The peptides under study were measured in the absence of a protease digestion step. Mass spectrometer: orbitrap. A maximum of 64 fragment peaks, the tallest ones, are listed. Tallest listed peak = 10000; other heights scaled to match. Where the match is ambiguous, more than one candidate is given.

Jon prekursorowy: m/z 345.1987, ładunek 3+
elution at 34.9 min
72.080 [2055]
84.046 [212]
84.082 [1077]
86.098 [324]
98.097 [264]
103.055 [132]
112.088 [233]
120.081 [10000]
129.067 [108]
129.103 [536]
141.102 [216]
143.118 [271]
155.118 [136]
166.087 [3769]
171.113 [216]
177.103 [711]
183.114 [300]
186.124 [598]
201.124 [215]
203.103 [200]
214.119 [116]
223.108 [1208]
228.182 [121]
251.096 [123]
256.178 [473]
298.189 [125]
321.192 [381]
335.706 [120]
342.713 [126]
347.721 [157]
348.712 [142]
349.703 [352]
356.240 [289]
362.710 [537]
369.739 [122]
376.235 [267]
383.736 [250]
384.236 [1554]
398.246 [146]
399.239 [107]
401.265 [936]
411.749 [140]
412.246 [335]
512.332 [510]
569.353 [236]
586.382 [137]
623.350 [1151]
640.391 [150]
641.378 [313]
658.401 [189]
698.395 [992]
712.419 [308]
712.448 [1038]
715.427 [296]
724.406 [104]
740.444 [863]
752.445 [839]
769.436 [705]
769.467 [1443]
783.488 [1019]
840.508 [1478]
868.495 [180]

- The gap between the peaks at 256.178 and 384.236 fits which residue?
  With a residue mass of 128.059, glutamine (Q) matches the gap of 128.058.

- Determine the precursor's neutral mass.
  1032.574 Da = 3 × (m/z − 1.00728).

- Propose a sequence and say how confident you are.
  #1 RVQKEVAGF [very high, 99%]

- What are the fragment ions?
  {"120.08": "b2-NH3(2+)", "166.09": "y1", "72.08": "immonium V", "384.24": "b3", "840.51": "a8", "223.11": "y2", "84.08": "immonium K-NH3", "712.45": "a6", "740.44": "b6", "512.33": "b4", "256.18": "b2", "321.19": "b5(2+)", "641.38": "b5", "356.24": "a3", "143.12": "VA-CO internal", "112.09": "immonium R-NH3", "171.11": "VA internal", "84.05": "immonium E-H2O", "868.50": "b8", "228.18": "a2", "129.07": "AG internal"}

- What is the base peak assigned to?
  The peak at m/z 120.081 belongs to b2-NH3(2+), i.e. the first 2 residues (RV), charge 2+ after loss of ammonia.

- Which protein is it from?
  Lambda-crystallin homolog (CRYL1, Q9Y2S2), residues 185 to 193.